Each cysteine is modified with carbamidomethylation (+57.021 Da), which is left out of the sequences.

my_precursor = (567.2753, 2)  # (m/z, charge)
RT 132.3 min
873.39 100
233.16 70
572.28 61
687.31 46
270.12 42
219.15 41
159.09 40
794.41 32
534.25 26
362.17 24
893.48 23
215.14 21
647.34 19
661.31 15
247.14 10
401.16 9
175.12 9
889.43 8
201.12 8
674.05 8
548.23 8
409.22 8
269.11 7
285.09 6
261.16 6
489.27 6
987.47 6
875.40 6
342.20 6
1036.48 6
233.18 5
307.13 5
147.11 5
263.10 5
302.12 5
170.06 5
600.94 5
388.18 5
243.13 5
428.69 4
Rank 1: FIWDYFSR (tentative, 50%); FLWDYFSR (tentative, 50%)
The sequence fits with Ile and with Leu.
Neutral mass: 1132.536 Da
Peak identities under the best match:
873.39 100 <y(6)>
233.16 70 <a(2)>
572.28 61 <y(4)>
687.31 46 <y(5)>
270.12 42 <unassigned>
219.15 41 <unassigned>
159.09 40 <imm(W)>
794.41 32 <unassigned>
534.25 26 <unassigned>
362.17 24 <unassigned>
893.48 23 <unassigned>
215.14 21 <unassigned>
647.34 19 <unassigned>
661.31 15 <unassigned>
247.14 10 <unassigned>
401.16 9 <unassigned>
175.12 9 <y(1)>
889.43 8 <unassigned>
201.12 8 <unassigned>
674.05 8 <unassigned>
548.23 8 <unassigned>
409.22 8 <y(3)>
269.11 7 <unassigned>
285.09 6 <unassigned>
261.16 6 <b(2)>
489.27 6 <unassigned>
987.47 6 <unassigned>
875.40 6 <unassigned>
342.20 6 <unassigned>
1036.48 6 <unassigned>
233.18 5 <unassigned>
307.13 5 <unassigned>
147.11 5 <unassigned>
263.10 5 <unassigned>
302.12 5 <internal WD>
170.06 5 <unassigned>
600.94 5 <unassigned>
388.18 5 <unassigned>
243.13 5 <unassigned>
428.69 4 <y(6)-17(2+)>

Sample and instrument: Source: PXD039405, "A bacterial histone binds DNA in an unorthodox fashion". Cleaved with trypsin. Acquired with HCD fragmentation.